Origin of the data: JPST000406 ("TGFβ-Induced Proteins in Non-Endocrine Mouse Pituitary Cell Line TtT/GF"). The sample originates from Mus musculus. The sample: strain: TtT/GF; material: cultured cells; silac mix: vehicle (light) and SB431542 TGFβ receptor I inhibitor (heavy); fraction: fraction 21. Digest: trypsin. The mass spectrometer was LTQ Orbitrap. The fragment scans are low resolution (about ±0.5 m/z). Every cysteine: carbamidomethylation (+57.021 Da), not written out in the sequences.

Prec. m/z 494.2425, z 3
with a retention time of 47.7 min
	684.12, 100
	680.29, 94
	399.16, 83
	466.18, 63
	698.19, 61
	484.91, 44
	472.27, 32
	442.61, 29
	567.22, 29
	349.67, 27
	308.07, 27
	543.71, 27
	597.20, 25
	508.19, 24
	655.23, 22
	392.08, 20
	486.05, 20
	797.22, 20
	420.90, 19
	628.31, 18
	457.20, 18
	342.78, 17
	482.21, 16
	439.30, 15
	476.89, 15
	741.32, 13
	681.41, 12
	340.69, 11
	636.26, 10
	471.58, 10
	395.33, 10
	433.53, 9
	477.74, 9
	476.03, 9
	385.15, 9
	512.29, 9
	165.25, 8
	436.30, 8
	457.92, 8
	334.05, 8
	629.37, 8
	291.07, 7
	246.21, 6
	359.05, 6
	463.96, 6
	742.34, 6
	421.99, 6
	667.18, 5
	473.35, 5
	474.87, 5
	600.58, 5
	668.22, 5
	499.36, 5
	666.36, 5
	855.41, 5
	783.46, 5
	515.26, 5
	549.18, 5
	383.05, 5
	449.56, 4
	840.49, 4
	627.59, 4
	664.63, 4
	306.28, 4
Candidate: HYGPGWVSMANAGK(+6.02)
Conf.: secure
Modifications: a heavy SILAC label on K14; Chemical formula: C60[13C]6H95N19O18S; Monoisotopic mass: 1479.7024 Da; Mass error: +2.2 ppm; Intensity explained: 60%; Cleavages seen: 9 of 13; Organism: Mus musculus; Observed mass: 1479.706 Da
Assigned peaks:
342.78: y7++
349.67: b6++
392.08: y8++
399.16: b7++
442.61: b8++
466.18: y5
484.91: y9++
508.19: b9++
543.71: b10++
597.20: y6
600.58: b11++
636.26: b12++
664.63: b13++
667.18: y7-NH3
680.29: b6-H2O
681.41: b6-H2O M+1
684.12: y7
698.19: b6
783.46: y8
797.22: b7